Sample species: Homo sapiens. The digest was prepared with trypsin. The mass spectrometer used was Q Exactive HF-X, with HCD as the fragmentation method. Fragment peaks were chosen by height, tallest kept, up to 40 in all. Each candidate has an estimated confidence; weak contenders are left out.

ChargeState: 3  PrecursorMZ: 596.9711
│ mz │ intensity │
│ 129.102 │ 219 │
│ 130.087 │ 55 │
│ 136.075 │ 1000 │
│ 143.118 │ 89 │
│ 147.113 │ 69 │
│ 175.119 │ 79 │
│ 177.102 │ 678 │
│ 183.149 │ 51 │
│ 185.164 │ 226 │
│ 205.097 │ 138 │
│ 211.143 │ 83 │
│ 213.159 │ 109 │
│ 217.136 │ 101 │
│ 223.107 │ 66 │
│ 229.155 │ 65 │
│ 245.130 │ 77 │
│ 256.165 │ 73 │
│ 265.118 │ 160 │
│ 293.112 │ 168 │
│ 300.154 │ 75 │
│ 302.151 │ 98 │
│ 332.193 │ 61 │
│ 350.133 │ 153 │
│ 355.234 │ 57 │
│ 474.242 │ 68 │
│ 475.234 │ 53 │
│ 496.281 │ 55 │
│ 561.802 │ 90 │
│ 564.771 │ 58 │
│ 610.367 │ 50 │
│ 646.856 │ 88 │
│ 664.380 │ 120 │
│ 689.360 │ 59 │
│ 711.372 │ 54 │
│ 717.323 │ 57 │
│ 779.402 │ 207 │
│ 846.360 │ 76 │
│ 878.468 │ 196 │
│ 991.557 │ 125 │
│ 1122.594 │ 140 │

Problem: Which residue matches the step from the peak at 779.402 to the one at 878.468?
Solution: Gap 99.066: valine (V), residue mass 99.068.

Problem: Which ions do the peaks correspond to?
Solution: 147.11 [y1], 332.19 [y3], 664.38 [y6], 779.40 [y7], 878.47 [y8], 991.56 [y9], 496.28 [y9^2], 1122.59 [y10], 561.80 [y10^2], 646.86 [y12^2], 711.37 [y13^2], 205.10 [b2], 129.10 [y1-H2O], 130.09 [y1-NH3], 177.10 [a2], 185.16 [internal LV-CO], 213.16 [internal LV], 217.14 [internal IM-CO], 245.13 [internal IM], 265.12 [internal YE-CO], 293.11 [internal YE], 300.15 [internal EGI], 302.15 [internal GIM], 350.13 [internal YEG], 136.08 [immonium Y]

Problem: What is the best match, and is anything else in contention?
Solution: GFYEGIMLVDGFKGQK, 99%

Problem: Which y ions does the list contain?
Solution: y1, y3, y6, y7, y8, y9, y10, y12 and y13.

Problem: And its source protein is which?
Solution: Leucine--tRNA ligase, cytoplasmic (LARS1, Q9P2J5), residues 471 to 486.